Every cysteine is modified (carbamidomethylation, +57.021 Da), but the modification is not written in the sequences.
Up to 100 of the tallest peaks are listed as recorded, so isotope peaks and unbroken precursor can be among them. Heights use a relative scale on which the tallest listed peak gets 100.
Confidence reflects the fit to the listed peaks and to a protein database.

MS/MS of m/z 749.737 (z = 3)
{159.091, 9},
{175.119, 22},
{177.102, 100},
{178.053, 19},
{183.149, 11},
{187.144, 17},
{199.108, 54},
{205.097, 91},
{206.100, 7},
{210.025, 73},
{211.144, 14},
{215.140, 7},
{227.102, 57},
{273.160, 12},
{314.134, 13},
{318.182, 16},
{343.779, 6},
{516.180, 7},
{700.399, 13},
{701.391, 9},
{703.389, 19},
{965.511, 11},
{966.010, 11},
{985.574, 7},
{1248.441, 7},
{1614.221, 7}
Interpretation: GFLPESGPLTFIREPFQGVR (tentative, 60%)
Measured neutral mass: 2246.189 Da
Peak annotations: y1 175.119, a2 177.102, int(LP-CO) 183.149, int(LT-CO) 187.144, int(PE-CO) 199.108, b2 205.097, b2 isotope 206.100, int(LP) 211.144, int(LT) 215.140, int(PE) 227.102, int(PES) 314.134, b3 318.182, y6 703.389, y17++ 965.511, y17++ isotope 966.010

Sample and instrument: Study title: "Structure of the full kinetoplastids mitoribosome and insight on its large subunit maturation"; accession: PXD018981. The study covers Leishmania tarentolae and Trypanosoma cruzi cruzi. Digestion: trypsin. Instrument used: Q Exactive. Fragmentation used: HCD.